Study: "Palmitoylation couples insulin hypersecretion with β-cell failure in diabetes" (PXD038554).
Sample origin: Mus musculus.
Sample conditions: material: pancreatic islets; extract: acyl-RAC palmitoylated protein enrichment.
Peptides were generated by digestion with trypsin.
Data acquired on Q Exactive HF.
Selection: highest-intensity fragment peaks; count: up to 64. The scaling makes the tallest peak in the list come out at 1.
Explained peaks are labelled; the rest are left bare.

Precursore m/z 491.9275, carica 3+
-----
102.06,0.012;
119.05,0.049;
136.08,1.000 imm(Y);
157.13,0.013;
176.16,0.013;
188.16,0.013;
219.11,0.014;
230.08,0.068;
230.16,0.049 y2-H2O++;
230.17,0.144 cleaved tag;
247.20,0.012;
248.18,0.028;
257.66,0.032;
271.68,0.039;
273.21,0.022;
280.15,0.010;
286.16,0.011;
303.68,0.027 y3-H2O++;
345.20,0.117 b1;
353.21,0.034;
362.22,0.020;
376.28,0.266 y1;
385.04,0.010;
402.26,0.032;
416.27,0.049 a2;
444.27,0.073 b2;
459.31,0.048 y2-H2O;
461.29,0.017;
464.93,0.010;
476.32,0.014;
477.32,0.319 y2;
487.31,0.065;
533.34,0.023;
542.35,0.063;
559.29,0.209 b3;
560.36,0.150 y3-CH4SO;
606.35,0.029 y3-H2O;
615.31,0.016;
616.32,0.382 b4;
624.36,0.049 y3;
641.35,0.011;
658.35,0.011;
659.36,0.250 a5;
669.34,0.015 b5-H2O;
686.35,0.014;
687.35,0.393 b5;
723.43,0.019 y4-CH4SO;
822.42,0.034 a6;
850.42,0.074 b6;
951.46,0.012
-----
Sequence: [+229.1629]-DVDGAYM[+15.9949]TK[+229.1629]
Probability: 99%
Lower-ranked matches: none in contention
Molecular formula: C58[13C]8H106N12[15N]2O21S
Error: +1.4 ppm
Explained intensity: 84%
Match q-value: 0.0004
Order not fixed by the main ion series: none